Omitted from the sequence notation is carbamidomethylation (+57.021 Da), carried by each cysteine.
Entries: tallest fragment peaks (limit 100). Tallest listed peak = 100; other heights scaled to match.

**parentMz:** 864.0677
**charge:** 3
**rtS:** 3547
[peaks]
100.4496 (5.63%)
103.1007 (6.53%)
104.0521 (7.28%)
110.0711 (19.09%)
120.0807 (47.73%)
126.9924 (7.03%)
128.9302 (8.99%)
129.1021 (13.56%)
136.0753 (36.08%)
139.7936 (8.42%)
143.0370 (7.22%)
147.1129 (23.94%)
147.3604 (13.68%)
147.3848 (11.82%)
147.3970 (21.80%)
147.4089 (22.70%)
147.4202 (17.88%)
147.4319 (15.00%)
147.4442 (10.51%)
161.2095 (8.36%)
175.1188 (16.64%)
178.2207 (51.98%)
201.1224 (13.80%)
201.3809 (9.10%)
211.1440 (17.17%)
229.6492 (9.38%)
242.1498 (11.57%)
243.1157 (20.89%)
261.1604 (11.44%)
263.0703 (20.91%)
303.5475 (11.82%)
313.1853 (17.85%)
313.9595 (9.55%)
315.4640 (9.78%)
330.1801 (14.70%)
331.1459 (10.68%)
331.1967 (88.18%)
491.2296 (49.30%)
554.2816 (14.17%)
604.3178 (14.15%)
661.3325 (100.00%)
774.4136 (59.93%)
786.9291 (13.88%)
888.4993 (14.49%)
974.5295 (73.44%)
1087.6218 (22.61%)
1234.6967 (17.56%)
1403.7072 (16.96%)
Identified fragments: 147.1129 (y1 +K), 331.1967 (y3 +PS), 491.2296 (y4 +C), 604.3178 (y5 +L), 661.3325 (y6 +G), 774.4136 (y7 +L), 974.5295 (y9 +SL), 1087.6218 (y10 +L), 1234.6967 (y11 +F), 263.0703 (b2 +M(+15.99)D), 129.1021 (y1-H2O), 313.1853 (y3-H2O), 201.1224 (int SL), 261.1604 (int LF), 331.1459 (int GLC), 104.0521 (immonium M), 110.0711 (immonium H), 120.0807 (immonium F), 136.0753 (immonium Y)
Interpretation: M(+15.99)DDDYEAYHSLFLSLLGLCPSK, high, 90%
Mods: oxidation on M1
Chemical formula: C115H172N26O38S2
Monoisotopic mass: 2589.1767 Da
Error: +1.8 ppm
Backbone bonds with an ion: 10 of 21
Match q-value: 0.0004
Measured neutral mass: 2589.181 Da
Order not shown by the fragments: M1-D2, D3-L11, S14-L15, P20-S21

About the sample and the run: Conditions of this sample: run type: standard; material: synthetic tryptic peptide pool. Tandem mass spectra were obtained on Orbitrap Fusion ETD by means of HCD fragmentation. Origin: chemical peptide synthesis.